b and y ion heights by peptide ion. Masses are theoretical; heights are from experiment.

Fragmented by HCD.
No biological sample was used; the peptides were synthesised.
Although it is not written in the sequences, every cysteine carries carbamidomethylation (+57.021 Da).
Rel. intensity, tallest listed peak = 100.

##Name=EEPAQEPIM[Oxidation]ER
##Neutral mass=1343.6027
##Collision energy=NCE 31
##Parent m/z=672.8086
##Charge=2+
#Product m/z|rel_int %|ion
175.119|5|y1
259.092|12|b2
304.162|4|y2
331.171|8|y5^2
356.145|2|b3
451.197|9|y3
459.721|7|y7^2
495.240|3|y8^2
543.766|100|y9^2
555.241|2|b5
564.281|3|y4
661.334|92|y5
684.284|2|b6
790.376|42|y6
918.435|32|y7
989.472|24|y8
1086.525|22|y9

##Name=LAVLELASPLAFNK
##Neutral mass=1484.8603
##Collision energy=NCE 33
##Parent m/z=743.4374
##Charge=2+
#Product m/z|rel_int %|ion
147.113|30|y1
185.128|100|b2
261.156|40|y2
284.197|91|b3
397.281|17|b4
408.224|28|y3
479.261|27|y4
526.324|20|b5
592.345|4|y5
639.408|4|b6
689.398|49|y6
776.430|48|y7
847.467|61|y8
960.551|33|y9
1089.594|31|y10
1202.678|19|y11

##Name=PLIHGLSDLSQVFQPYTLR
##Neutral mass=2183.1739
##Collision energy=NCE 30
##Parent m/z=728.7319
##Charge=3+
#Product m/z|rel_int %|ion
175.119|5|y1
211.144|4|b2
276.661|1|y4^2
288.203|3|y2
316.200|1|b6^2
324.228|2|b3
325.187|13|y5^2
389.251|5|y3
417.229|16|b8^2
461.287|4|b4
462.751|2|y7^2
473.771|11|b9^2
517.287|11|b10^2
518.309|3|b5
552.314|5|y4
576.314|1|y9^2
581.317|31|b11^2
630.851|13|b12^2
649.367|100|y5
704.385|2|b13^2
718.425|3|b7
768.414|2|b14^2
777.425|34|y6
833.452|17|b8
924.494|67|y7
946.536|13|b9
1023.562|19|y8
1033.568|9|b10
1151.621|4|y9
1161.626|18|b11
1238.653|2|y10
1260.695|9|b12
1407.763|4|b13
1535.822|2|b14

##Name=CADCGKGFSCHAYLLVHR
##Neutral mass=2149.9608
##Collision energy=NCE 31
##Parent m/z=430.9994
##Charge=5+
#Product m/z|rel_int %|ion
156.593|18|y2^2
175.119|62|y1
206.127|12|y3^2
232.075|8|b2
262.669|9|y4^2
312.178|100|y2
336.863|3|y8^3
347.102|10|b3
400.742|3|y6^2
411.246|97|y3
427.492|14|b11^3
436.261|4|y7^2
451.171|26|b12^3
504.791|9|y8^2
505.525|8|b13^3
524.330|53|y4
548.952|3|y14^3
602.296|12|y15^3
628.322|10|y10^2
637.414|29|y5
640.638|6|y16^3
640.734|9|b11^2
676.252|19|b12^2
730.367|13|y12^2
749.271|3|b7
757.784|10|b13^2
800.478|22|y6
871.515|13|y7

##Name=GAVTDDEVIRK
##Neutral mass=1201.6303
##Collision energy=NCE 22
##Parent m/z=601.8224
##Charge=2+
#Product m/z|rel_int %|ion
129.066|6|b2
147.113|12|y1
228.134|39|b3
303.214|19|y2
329.182|25|b4
380.222|3|y6^2
416.298|13|y3
437.735|3|y7^2
444.209|15|b5
488.259|96|y8^2
515.366|13|y4
537.793|100|y9^2
559.236|20|b6
573.312|10|y10^2
644.409|40|y5
688.278|7|b7
759.436|34|y6
787.347|6|b8
874.463|42|y7
900.431|5|b9
975.511|72|y8
1056.532|9|b10

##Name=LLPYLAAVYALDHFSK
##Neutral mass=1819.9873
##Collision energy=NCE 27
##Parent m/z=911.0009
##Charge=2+
#Product m/z|rel_int %|ion
147.113|1|y1
227.175|6|b2
234.145|3|y2
324.228|2|b3
381.213|3|y3
487.292|7|b4
518.272|7|y4
540.280|1|y9^2
600.376|5|b5
611.317|1|y11^2
633.299|6|y5
667.859|4|y12^2
671.413|5|b6
742.450|4|b7
746.383|5|y6
749.390|2|y13^2
797.917|100|y14^2
817.420|9|y7
841.518|4|b8
854.459|4|y15^2
980.484|22|y8
1004.582|1|b9
1075.619|1|b10
1079.552|13|y9
1150.589|15|y10
1221.626|18|y11
1334.710|7|y12
1440.789|1|b13
1497.774|2|y13
1587.857|1|b14
1594.826|7|y14
1674.889|1|b15